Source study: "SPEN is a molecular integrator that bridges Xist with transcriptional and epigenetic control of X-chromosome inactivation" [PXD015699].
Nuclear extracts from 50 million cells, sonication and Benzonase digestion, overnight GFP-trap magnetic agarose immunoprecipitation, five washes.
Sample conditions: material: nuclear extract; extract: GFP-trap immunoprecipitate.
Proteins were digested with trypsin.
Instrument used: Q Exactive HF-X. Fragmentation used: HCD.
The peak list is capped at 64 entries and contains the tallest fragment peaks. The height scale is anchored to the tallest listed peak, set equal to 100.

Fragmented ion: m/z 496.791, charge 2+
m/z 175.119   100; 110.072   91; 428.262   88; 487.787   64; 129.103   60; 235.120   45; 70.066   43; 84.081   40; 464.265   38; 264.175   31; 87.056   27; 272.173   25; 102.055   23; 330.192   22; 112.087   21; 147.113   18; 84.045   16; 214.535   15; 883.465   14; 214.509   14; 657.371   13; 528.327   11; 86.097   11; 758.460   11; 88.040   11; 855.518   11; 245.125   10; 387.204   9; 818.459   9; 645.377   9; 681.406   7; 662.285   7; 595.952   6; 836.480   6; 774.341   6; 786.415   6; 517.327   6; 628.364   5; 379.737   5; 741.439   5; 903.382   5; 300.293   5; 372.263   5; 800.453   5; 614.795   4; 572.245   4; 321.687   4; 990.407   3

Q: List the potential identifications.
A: HPIQVSRR (prob. 0.99)

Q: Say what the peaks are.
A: imm. P = 70.066 | imm. Q-NH3 = 84.045 | imm. L/I = 86.097 | imm. H = 110.072 | imm. R-NH3 = 112.087 | y1 = 175.119 | b2 = 235.120 | b3-H2O = 330.192 | y6++ = 379.737 | y7++ = 428.262 | p-H2O++ = 487.787 | y4 = 517.327 | y5-NH3 = 628.364 | y5 = 645.377 | int(PIQVSR) = 681.406 | y6-NH3 = 741.439 | y6 = 758.460 | b7-H2O = 800.453 | b7 = 818.459 | y7 = 855.518
Probable second peptide in the scan: NSGSREQTDEPEEKQPR (4+), giving y2 = 272.173 | y4 = 528.327 | y5 = 657.371 | y6 = 786.415 | y7 = 883.465